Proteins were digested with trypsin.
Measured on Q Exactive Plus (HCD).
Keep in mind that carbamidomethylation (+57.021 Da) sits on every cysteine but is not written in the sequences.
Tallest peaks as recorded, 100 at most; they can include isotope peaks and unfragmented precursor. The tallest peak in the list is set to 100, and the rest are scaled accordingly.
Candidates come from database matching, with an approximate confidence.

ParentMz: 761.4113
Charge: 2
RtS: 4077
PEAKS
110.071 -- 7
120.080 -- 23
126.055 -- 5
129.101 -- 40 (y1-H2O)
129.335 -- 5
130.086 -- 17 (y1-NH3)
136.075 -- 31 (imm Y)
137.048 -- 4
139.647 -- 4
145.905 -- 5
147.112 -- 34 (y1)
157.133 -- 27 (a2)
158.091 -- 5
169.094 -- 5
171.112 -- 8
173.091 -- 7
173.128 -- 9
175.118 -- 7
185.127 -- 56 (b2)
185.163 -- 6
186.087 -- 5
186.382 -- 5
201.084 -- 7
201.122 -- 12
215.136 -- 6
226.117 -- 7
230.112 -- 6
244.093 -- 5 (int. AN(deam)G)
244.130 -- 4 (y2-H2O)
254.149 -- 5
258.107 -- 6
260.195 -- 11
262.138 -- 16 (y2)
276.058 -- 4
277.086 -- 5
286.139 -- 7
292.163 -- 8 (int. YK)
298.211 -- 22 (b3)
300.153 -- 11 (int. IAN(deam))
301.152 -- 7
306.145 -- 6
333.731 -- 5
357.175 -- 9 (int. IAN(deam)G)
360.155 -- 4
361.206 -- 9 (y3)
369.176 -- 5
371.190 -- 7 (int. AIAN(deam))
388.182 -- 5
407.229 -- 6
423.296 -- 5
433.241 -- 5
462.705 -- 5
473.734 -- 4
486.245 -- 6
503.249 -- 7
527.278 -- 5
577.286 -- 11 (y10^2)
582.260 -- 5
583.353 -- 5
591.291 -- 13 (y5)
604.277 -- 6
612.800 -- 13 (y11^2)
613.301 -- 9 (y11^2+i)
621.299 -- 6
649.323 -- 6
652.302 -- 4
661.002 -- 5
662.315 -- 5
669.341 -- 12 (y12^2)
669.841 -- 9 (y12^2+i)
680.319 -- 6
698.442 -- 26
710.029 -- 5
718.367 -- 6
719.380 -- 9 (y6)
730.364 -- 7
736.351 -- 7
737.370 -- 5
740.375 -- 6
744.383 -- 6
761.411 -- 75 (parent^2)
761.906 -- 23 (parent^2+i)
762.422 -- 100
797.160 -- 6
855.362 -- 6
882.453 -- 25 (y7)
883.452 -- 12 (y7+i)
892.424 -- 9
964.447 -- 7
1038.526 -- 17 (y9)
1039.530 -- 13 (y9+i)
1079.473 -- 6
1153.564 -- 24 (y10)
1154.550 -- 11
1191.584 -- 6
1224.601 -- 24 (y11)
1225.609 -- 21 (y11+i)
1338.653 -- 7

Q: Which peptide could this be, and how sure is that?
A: {"LAIAN(deam)GVYKTEVDK": "almost certain, 99%"}

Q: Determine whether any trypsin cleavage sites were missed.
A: Missed cleavage count: 1; located after K9.

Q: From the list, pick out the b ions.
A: b2 and b3.